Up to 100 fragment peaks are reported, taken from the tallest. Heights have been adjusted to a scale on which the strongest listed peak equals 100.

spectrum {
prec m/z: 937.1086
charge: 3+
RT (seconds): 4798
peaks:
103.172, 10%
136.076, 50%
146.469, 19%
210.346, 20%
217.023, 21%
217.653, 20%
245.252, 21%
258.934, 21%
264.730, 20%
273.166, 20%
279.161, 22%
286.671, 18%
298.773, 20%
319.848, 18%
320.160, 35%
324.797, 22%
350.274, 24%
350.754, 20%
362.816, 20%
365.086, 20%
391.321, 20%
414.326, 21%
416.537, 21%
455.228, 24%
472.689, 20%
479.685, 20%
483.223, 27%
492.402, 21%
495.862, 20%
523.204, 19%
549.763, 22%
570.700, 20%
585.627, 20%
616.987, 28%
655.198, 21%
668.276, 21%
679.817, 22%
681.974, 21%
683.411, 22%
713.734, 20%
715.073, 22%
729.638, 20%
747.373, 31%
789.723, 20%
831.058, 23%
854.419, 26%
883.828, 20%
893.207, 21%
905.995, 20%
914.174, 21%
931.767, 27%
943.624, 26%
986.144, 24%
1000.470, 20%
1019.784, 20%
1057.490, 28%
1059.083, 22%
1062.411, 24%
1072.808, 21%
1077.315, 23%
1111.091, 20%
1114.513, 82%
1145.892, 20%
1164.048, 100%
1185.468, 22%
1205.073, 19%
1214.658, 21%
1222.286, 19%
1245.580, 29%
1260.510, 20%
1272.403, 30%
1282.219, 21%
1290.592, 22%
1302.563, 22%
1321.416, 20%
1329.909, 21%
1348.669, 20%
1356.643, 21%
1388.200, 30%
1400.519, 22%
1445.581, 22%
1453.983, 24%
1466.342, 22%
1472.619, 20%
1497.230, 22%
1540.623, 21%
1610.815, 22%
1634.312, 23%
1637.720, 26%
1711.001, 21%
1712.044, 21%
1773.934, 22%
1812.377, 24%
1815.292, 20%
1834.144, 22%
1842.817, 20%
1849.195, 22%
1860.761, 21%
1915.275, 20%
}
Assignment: VGYYVNNEYVDEELRENPPEQPR
ID confidence: very likely, 90%
Modifications: none
Molecular formula: C123H181N33O43
Monoisotopic mass: 2808.2991 Da
Explained intensity: 19%
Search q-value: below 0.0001
Source protein: Uncharacterized protein (CHLRE_08g376350v5, A8IZD4)
Neutral mass: 2808.304 Da
Ion assignments: 1164.048 is y19++, 1114.513 is y18++, 136.076 is Imm-Y, 320.160 is b3+, 747.373 is y12++, 1245.580 is y20++, 1057.490 is y17++, 483.223 is b4+, 854.419 is y14++, 455.228 is a4+, 1000.470 is y16++

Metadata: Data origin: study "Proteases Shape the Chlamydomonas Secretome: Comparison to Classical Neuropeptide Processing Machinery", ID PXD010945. Sample organism: Chlamydomonas reinhardtii. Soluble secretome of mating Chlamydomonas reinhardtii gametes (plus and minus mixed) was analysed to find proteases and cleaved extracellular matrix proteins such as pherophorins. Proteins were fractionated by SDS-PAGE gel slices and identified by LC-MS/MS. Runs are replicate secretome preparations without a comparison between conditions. Recorded for this sample: material: soluble secretome of mating gametes; extract: SDS-PAGE gel slice, tryptic digest. Digestion protease: trypsin. Recorded on Orbitrap Fusion.